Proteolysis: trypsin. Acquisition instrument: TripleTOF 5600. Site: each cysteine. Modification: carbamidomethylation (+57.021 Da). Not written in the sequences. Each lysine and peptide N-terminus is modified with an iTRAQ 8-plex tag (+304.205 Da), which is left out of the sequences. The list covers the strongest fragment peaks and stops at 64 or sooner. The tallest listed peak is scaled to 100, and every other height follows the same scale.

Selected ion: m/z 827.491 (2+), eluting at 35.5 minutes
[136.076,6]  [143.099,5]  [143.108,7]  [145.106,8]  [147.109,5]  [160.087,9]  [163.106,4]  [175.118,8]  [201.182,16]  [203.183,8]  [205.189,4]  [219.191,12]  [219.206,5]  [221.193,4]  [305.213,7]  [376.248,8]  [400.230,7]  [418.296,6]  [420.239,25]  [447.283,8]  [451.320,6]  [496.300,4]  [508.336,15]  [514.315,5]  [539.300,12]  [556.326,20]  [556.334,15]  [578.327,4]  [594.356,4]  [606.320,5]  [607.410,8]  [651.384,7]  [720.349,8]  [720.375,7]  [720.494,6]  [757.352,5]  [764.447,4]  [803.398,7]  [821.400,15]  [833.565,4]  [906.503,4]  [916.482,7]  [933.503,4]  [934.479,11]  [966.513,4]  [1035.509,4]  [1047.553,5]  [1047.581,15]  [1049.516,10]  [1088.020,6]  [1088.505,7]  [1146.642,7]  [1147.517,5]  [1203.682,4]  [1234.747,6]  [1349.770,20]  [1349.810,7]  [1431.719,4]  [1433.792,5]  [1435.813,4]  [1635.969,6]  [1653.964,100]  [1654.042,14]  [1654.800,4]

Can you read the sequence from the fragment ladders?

At charge 2+, a precursor m/z of 827.491 gives a neutral mass of 1652.967 Da.

y ladder (C-terminus first), start = water + proton (19.018):
y1 451.320: +432.302 = K(+304.21)
y2 508.336: +57.016 = G
y3 607.410: +99.074 = V
y4 720.494: +113.084 = L/I
y5 833.565: +113.071 = L/I
y ion 1234.747: +401.182 = an unassigned stretch
Final y -> MH+: 419.23 = D with the terminal +304.21

b series | from N-terminus | start H+ (1.007):
b1 420.239: +419.232 = D with the terminal +304.21
b2 606.320: +186.081 = W
b3 720.349: +114.029 = N
b4 821.400: +101.051 = T
b5 934.479: +113.079 = L/I
b6 1047.581: +113.102 = L/I
b7 1146.642: +99.061 = V
b8 1203.682: +57.040 = G
Between the last b ion and the whole peptide (MH+ - H2O): 432.28 = K(+304.21)

The matching sequence is DWNTLIVGK, which has a calculated mass of 1652.971 Da. The steps do not tell L from I, so the letters chosen there are not shown by the ladders.

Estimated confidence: confident
Peak labels: 451.320 is y1 | 508.336 is y2 | 607.410 is y3 | 720.494 is y4 | 833.565 is y5 | 1234.747 is y8 | 420.239 is b1 | 606.320 is b2 | 720.349 is b3 | 821.400 is b4 | 934.479 is b5 | 1047.581 is b6 | 1146.642 is b7 | 1203.682 is b8 | 803.398 is b4-H2O | 916.482 is b5-H2O | 578.327 is a2 | 906.503 is a5 | 305.213 is cleaved tag